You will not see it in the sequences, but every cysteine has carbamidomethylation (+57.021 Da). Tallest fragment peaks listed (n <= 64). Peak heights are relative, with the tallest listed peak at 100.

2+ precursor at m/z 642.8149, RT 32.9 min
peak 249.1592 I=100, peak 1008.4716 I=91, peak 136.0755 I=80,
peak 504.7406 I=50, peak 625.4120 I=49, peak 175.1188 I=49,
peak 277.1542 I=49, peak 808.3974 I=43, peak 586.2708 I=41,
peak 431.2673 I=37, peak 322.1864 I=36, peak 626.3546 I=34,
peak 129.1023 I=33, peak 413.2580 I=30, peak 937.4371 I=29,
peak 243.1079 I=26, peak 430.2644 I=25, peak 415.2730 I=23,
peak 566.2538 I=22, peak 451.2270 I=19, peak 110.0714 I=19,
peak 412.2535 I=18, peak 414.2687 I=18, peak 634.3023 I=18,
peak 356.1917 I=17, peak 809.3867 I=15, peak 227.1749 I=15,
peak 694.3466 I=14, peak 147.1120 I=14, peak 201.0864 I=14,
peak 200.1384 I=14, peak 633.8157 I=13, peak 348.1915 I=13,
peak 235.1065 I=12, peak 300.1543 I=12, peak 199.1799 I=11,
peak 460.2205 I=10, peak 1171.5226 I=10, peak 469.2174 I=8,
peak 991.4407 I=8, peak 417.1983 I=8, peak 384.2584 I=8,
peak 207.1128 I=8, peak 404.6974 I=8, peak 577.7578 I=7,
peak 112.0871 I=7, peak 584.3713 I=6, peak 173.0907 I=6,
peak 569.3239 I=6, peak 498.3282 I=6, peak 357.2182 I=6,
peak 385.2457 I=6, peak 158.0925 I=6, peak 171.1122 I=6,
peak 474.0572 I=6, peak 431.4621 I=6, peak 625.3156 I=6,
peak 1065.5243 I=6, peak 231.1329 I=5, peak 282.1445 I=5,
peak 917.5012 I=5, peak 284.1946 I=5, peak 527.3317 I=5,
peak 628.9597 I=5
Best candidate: LYAENKDEFR
Certainty: confident, 99%
Mods: none | Formula: C57H85N15O19 | Error: +0.5 ppm | Intensity explained: 60% | Observed mass: 1283.615 Da
Matched peaks:
peak 249.1592 I=100 a2, peak 1008.4716 I=91 y8, peak 136.0755 I=80 immonium Y,
peak 504.7406 I=50 y8²⁺, peak 625.4120 I=49 ?, peak 175.1188 I=49 y1,
peak 277.1542 I=49 b2, peak 808.3974 I=43 y6, peak 586.2708 I=41 y9²⁺,
peak 431.2673 I=37 ?, peak 322.1864 I=36 y2, peak 626.3546 I=34 ?,
peak 129.1023 I=33 ?, peak 413.2580 I=30 ?, peak 937.4371 I=29 y7,
peak 243.1079 I=26 ?, peak 430.2644 I=25 ?, peak 415.2730 I=23 ?,
peak 566.2538 I=22 y4, peak 451.2270 I=19 y3, peak 110.0714 I=19 ?,
peak 412.2535 I=18 ?, peak 414.2687 I=18 ?, peak 634.3023 I=18 p-NH3²⁺,
peak 356.1917 I=17 ?, peak 809.3867 I=15 ?, peak 227.1749 I=15 ?,
peak 694.3466 I=14 y5, peak 147.1120 I=14 ?, peak 201.0864 I=14 int. AE,
peak 200.1384 I=14 ?, peak 633.8157 I=13 p-H2O²⁺, peak 348.1915 I=13 b3,
peak 235.1065 I=12 int. YA, peak 300.1543 I=12 ?, peak 199.1799 I=11 ?,
peak 460.2205 I=10 y7-H2O²⁺, peak 1171.5226 I=10 y9, peak 469.2174 I=8 y7²⁺,
peak 991.4407 I=8 y8-NH3, peak 417.1983 I=8 ?, peak 384.2584 I=8 ?,
peak 207.1128 I=8 int. YA-CO, peak 404.6974 I=8 y6²⁺, peak 577.7578 I=7 y9-NH3²⁺,
peak 112.0871 I=7 immonium R-NH3, peak 584.3713 I=6 ?, peak 173.0907 I=6 int. AE-CO,
peak 569.3239 I=6 ?, peak 498.3282 I=6 ?, peak 357.2182 I=6 ?,
peak 385.2457 I=6 ?, peak 158.0925 I=6 y1-NH3, peak 171.1122 I=6 ?,
peak 474.0572 I=6 ?, peak 431.4621 I=6 ?, peak 625.3156 I=6 ?,
peak 1065.5243 I=6 ?, peak 231.1329 I=5 ?, peak 282.1445 I=5 ?,
peak 917.5012 I=5 ?, peak 284.1946 I=5 ?, peak 527.3317 I=5 ?,
peak 628.9597 I=5 ?

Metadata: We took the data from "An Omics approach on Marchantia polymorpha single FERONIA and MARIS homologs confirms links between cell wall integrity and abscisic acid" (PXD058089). The sample under study is from Marchantia polymorpha. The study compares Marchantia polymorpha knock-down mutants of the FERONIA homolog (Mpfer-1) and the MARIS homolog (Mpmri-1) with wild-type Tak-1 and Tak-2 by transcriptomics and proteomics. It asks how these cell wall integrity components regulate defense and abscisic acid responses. Recorded for this sample: run type: fraction series; material: thallus with rhizoids; pooled conditions: Tak-1, Tak-2, Mpfer-1, Mpmri-1; extract: strong cation exchange fractionation; fraction: SCX fraction 7. Cleavage enzyme: trypsin. Data were collected with HCD fragmentation on Q Exactive Plus.